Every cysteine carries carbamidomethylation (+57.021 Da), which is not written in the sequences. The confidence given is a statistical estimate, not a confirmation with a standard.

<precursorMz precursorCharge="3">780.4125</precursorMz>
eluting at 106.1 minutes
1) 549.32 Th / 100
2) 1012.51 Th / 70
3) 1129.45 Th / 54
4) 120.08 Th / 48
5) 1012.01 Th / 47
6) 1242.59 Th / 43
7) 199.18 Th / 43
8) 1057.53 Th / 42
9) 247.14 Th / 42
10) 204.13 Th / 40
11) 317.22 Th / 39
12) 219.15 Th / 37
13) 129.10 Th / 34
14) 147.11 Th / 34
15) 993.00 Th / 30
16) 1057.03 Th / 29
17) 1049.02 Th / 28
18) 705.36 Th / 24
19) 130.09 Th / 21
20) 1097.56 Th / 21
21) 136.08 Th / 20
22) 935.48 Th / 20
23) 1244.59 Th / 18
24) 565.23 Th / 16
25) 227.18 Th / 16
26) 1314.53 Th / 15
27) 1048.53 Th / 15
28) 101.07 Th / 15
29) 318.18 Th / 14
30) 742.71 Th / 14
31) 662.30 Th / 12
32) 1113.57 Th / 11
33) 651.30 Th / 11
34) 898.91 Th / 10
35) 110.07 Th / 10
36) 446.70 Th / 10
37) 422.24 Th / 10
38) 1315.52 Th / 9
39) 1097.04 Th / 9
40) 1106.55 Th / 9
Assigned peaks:
* 147.11 = y1
* 204.13 = y2
* 317.22 = y3
* 549.32 = y10++
* 935.48 = y17++
* 993.00 = y18++
* 1057.03 = y19++
* 1113.57 = y20++
* 742.71 = y20+++
* 227.18 = b2
* 1242.59 = b11
* 1012.01 = b18++
* 129.10 = y1-H2O
* 130.09 = y1-NH3
* 199.18 = a2
* 101.07 = immonium Q
* 1012.51 = b18++ iso1
* 1057.53 = y19++ iso1
Best hit: LLQDSGEVREDLRLPEGDLGK - very likely
Modified residues: none
Chemical formula: C99H167N29O36
Theoretical neutral mass: 2338.2129 Da
Precursor error: +1.2 ppm
Protein's organism: Homo sapiens
Measured neutral mass: 2338.216 Da

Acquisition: Organism of origin: Homo sapiens. Recorded for this sample: method: Q Exactive, LC-MS/MS. Ions fragmented via HCD.